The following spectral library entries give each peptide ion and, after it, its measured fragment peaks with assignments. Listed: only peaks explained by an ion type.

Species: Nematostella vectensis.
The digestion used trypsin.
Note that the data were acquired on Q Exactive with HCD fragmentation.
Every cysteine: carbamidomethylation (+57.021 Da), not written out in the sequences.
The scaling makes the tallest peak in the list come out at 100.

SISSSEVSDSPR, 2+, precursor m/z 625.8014
102.06 <5> [imm(E)]
147.08 <4> [int(SS-CO)]
173.13 <100> [a2]
175.07 <3> [int(SS)]
175.12 <8> [y1]
187.11 <6> [int(VS)]
201.12 <33> [b2]
217.08 <4> [int(SE)]
270.15 <4> [b3-H2O]
272.17 <3> [y2]
288.16 <7> [b3]
357.18 <3> [b4-H2O]
359.20 <11> [y3]
474.23 <5> [y4]
561.27 <19> [y5]
660.33 <18> [y6]
789.37 <10> [y7]
876.41 <17> [y8]
963.44 <14> [y9]
1050.47 <54> [y10]
Match confidence: confident, 99%

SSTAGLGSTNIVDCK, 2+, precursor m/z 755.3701
129.10 <40> [y1-H2O]
147.08 <51> [a2]
258.11 <56> [b3-H2O]
307.14 <23> [y2]
329.15 <16> [b4-H2O]
386.17 <17> [b5-H2O]
405.14 <21> [y3-NH3]
422.17 <20> [y3]
460.22 <17> [y8-NH3(2+)]
521.24 <15> [y4]
936.43 <16> [y8]
993.47 <100> [y9]
1106.55 <18> [y10]
1163.57 <45> [y11]
Match confidence: confident, 99%